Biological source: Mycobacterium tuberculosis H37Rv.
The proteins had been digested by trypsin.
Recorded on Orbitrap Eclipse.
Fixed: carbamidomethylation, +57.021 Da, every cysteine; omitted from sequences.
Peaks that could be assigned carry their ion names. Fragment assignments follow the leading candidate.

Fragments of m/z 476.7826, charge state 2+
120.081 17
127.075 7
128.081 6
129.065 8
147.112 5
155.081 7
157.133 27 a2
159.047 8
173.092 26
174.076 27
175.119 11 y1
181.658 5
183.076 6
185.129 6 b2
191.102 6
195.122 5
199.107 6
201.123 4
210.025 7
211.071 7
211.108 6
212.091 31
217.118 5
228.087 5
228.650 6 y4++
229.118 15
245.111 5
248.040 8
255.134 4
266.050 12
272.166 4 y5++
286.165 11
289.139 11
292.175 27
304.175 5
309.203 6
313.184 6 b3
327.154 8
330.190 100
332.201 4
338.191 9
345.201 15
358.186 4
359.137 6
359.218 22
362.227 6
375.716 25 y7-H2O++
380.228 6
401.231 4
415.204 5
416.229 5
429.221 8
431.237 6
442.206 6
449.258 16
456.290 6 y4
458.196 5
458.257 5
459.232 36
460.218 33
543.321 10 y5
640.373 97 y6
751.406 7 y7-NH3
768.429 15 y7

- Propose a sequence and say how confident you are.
  AIQPSPALR [99%]

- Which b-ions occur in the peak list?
  b2 and b3.

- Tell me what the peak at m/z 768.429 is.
  That peak, m/z 768.429, is y7: the last 7 residues (QPSPALR), charge 1+.